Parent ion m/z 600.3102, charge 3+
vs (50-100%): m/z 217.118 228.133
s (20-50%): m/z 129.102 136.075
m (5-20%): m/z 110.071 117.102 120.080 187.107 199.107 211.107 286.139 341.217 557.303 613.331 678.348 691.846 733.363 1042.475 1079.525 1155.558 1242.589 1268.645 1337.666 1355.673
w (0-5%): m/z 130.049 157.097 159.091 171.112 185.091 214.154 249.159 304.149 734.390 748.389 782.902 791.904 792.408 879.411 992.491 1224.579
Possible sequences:
1. VQLYKMRNGYELSPT	fairly high, 90%
Modified residues: none | Molecular formula: C80H127N21O24S | Precursor error: +0.2 ppm | Backbone bonds with an ion: 5 of 14 | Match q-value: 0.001 | Species: Homo sapiens | Stretches of unproven order: V1-Q2, Y4-E11, P14-T15
Ion assignments:
ion	m/z
y(2)	217.118
y(3)	304.149
b(2)	228.133
b(3)	341.217
b(11)^2	691.846
b(12)^2	748.389
b(13)^2	791.904
y(2)-18	199.107
y(3)-18	286.139
b(2)-17	211.107
b(13)-18^2	782.902
internal SP-28	157.097
internal SP	185.091
imm. Y	136.075
b(13)^2 13C	792.408

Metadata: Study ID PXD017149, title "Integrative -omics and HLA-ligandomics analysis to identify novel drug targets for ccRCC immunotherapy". The sample was prepared from Homo sapiens. Recorded for this sample: material: tumor tissue; clinical group: clear cell renal cell carcinoma; extract: HLA class II peptides (Tü39 and L243 immunoprecipitation). The peptides under study were measured in the absence of a protease digestion step. The measurements used LTQ Orbitrap as the mass spectrometer and HCD for fragmentation.